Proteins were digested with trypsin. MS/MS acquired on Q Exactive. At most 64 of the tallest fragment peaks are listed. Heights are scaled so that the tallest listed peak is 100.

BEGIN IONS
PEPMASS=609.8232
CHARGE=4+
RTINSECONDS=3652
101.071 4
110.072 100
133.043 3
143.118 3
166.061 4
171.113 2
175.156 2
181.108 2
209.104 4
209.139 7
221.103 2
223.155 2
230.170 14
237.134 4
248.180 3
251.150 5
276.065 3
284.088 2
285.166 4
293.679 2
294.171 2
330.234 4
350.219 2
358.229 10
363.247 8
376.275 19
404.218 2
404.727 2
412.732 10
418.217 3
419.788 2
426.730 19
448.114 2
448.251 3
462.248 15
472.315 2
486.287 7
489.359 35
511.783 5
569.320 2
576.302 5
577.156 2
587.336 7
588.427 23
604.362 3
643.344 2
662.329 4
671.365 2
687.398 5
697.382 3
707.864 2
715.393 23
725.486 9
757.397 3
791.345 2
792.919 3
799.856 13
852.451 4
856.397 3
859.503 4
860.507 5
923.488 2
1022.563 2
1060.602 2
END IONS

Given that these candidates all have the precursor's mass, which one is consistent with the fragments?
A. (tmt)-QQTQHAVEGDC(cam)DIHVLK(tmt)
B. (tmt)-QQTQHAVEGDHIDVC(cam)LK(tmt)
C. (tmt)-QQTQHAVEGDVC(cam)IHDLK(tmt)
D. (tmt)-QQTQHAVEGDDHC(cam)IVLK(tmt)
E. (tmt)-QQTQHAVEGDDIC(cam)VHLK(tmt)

A ((tmt)-QQTQHAVEGDC(cam)DIHVLK(tmt)). Matched b and y ions per candidate: 24 for A, 18 for B, 18 for C, 19 for D and 21 for E.

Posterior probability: 99%
What each peak is:
110.07	immonium H
489.36	y2
588.43	y3
715.39	b4
426.73	b5²⁺
376.28	y1
462.25	b6²⁺
230.17	cleaved tag
799.86	b12²⁺
358.23	b1
725.49	y4
363.25	y4²⁺
587.34	b3
209.14	internal HV-CO
486.29	b2
511.78	b7²⁺
576.30	b8²⁺
251.15	internal IH
687.40	a4
237.13	internal HV
330.23	a1
662.33	b10²⁺
209.10	internal HA
852.45	b5
101.07	immonium Q
757.40	y11²⁺
133.04	immonium C(cam)
792.92	y12²⁺
276.07	internal DC(cam)
418.22	b5-NH3²⁺
143.12	internal AV-CO
697.38	b4-H2O
856.40	b13²⁺
643.34	y9²⁺
707.86	y10²⁺
419.79	y5²⁺
569.32	b3-H2O
350.22	internal IHV
923.49	b6
791.35	b12-NH3²⁺
181.11	internal HA-CO
448.11	internal GDC(cam)D
171.11	internal AV
1022.56	b7
223.16	internal IH-CO